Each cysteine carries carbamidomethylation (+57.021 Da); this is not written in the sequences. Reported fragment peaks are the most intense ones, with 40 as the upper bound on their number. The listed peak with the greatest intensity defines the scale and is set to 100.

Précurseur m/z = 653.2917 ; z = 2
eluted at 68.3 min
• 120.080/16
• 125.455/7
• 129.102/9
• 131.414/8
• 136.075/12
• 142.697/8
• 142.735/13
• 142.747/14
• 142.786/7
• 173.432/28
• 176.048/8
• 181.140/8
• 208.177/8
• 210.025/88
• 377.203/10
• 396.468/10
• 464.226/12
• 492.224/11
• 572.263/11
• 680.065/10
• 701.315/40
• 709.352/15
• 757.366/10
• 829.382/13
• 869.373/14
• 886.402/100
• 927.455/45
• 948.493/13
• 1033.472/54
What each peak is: y1+ +R(+6.02) (181.140), y5+ (701.315), y6+ +Q (829.382), y7+ +G (886.402), y8+ +F (1033.472), y7-NH3+ (869.373), y9-H2O++ (572.263), Imm-F (120.080)
Sequence: GSQFGQSCCLR(+6.02)
Certainty: very high, 99%
Modifications: a heavy SILAC label on R11 | Matched intensity: 43% | Source protein: Bifunctional glutamate/proline--tRNA ligase (EPRS1, P07814) | Protein's organism: Homo sapiens | Measured neutral mass: 1304.569 Da | Order not fixed by the main ion series: G1-Q3, S7-L10

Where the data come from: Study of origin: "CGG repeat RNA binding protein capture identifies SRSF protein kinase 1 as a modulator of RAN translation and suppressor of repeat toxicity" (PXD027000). The sample derives from Homo sapiens. enzyme=trypsin. Instrument: Orbitrap Fusion; fragmentation: HCD.